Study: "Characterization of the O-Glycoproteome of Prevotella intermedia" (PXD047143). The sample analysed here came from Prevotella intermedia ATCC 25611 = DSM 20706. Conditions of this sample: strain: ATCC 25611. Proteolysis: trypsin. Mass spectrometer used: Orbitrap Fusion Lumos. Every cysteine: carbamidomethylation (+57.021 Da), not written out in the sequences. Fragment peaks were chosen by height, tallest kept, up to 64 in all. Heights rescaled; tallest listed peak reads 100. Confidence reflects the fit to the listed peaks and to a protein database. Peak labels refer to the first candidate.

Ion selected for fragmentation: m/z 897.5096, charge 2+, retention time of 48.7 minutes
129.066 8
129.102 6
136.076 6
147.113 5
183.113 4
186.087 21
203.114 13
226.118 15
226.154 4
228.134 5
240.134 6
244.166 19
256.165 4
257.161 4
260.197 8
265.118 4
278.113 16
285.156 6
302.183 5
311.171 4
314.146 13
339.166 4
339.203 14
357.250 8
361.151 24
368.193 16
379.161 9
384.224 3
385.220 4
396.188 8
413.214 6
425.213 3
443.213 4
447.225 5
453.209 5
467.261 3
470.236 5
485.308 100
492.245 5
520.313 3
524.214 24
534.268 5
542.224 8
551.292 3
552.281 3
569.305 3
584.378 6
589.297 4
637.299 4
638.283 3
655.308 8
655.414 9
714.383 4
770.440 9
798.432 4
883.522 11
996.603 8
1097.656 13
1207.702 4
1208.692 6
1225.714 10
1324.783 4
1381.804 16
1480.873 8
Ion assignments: 147.11 [y1 +K], 260.20 [y2 +I], 485.31 [y4 +PQ], 584.38 [y5 +V], 655.41 [y6 +A], 770.44 [y7 +D], 883.52 [y8 +I], 996.60 [y9 +L], 1097.66 [y10 +T], 1225.71 [y11 +Q], 1324.78 [y12 +V], 1381.80 [y13 +G], 1480.87 [y14 +V], 129.07 [b2 +GA], 186.09 [b3 +G], 314.15 [b4 +Q], 413.21 [b5 +V], 470.24 [b6 +G], 569.31 [b7 +V], 129.10 [y1-18], 1207.70 [y11-18], 1208.69 [y11-17], 396.19 [b5-17], 453.21 [b6-17], 551.29 [b7-18], 552.28 [b7-17], 385.22 [a5], 226.12 [PQ internal], 228.13 [QV internal], 256.17 [VGV internal], 285.16 [GQV internal], 339.20 [PQI internal], 384.22 [QVGV internal]
Match: GAGQVGVQTLIDAVPQIK
Confidence in the match: confident
Monoisotopic mass: 1793.0047 Da | Precursor mass error: -0.0 ppm | Intensity explained: 60% | Bond coverage: 15 of 17 | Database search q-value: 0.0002 | Measured neutral mass: 1793.005 Da | Cleavage: one end was not made by the enzyme | Order not shown by the fragments: G1-A2, P15-Q16